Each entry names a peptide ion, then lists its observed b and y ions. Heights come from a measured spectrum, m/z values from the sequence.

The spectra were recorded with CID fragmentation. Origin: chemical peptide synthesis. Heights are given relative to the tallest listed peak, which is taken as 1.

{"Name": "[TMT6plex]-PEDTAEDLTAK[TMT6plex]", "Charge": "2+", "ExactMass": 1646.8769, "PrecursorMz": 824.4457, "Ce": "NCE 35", "mz": [376.276,447.313,456.266,548.361,571.292,661.445,672.340,743.377,776.472,872.420,905.514,976.551,987.447,1077.599,1100.531,1192.626,1201.579,1272.616,1321.668], "rel": [0.190,0.160,0.170,0.170,1.000,0.790,0.090,0.110,0.210,0.180,0.100,0.130,0.840,0.840,0.130,0.160,0.080,0.080,0.020], "annotation": ["y1","y2","b2","y3","b3","y4","b4","b5","y5","b6","y6","y7","b7","y8","b8","y9","b9","b10","y10"]}

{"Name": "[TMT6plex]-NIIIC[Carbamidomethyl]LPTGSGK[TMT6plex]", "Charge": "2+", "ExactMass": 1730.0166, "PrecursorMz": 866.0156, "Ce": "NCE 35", "mz": [344.213,376.276,433.297,457.297,520.329,570.381,577.351,678.398,683.465,775.451,843.496,888.535,956.580,1048.566,1154.681,1161.650,1211.702,1274.734,1298.734,1355.755,1387.818], "rel": [0.210,0.080,0.060,0.370,0.040,0.550,0.090,0.040,0.420,1.000,0.390,0.200,0.490,0.470,0.040,0.470,0.010,0.270,0.020,0.040,0.090], "annotation": ["b1","y1","y2","b2","y3","b3","y4","y5","b4","y6","b5","y7","b6","y8","b8","y9","b9","y10","b10","b11","y11"]}

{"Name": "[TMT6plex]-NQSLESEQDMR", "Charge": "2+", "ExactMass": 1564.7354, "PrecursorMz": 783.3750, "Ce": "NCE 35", "mz": [306.159,344.213,421.186,472.272,549.245,559.304,672.388,678.288,765.320,801.430,888.462,894.362,1007.446,1017.505,1094.478,1145.564,1222.537,1260.591,1391.631], "rel": [0.670,0.060,0.010,0.070,0.100,0.080,0.110,0.020,0.230,0.250,0.060,0.050,0.040,0.180,0.090,0.060,0.050,1.000,0.060], "annotation": ["y2","b1","y3","b2","y4","b3","b4","y5","y6","b5","b6","y7","y8","b7","y9","b8","y10","b9","b10"]}